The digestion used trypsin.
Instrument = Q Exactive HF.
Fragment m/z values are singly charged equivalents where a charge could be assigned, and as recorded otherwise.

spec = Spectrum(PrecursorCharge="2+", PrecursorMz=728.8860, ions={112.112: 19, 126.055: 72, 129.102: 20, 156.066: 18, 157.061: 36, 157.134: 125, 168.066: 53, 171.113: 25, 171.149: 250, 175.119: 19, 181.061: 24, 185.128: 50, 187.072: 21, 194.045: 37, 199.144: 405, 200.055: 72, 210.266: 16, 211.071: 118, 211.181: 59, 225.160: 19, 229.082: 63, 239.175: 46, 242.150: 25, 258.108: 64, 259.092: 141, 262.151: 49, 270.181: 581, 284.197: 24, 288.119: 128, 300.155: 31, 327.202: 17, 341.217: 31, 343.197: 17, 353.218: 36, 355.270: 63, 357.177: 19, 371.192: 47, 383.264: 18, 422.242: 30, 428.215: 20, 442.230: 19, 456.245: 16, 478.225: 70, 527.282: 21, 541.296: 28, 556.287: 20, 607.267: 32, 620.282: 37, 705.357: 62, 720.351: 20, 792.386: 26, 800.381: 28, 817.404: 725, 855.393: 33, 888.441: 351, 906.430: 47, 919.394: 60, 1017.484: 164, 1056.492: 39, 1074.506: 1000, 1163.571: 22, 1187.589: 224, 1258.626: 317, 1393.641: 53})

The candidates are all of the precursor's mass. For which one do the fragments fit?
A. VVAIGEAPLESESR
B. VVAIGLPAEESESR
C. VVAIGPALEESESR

Answer: A
b and y ions matched to peaks: 14 for A, 11 for B and 11 for C.

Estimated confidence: 0.99
Assignments: internal AI-28 (157.134) | internal VA (171.113) | a2 (171.149) | y1 (175.119) | internal AI (185.128) | internal GE (187.072) | b2 (199.144) | internal AIG (242.150) | internal GEA (258.108) | y2 (262.151) | b3 (270.181) | internal VAI (284.197) | internal IGE (300.155) | internal VAIG (341.217) | a4 (355.270) | internal AIGE (371.192) | b4 (383.264) | y4 (478.225) | y5 (607.267) | y6 (720.351) | y7-17 (800.381) | y7 (817.404) | y8 (888.441) | y9 (1017.484) | y10-18 (1056.492) | y10 (1074.506) | y11 (1187.589) | y12 (1258.626)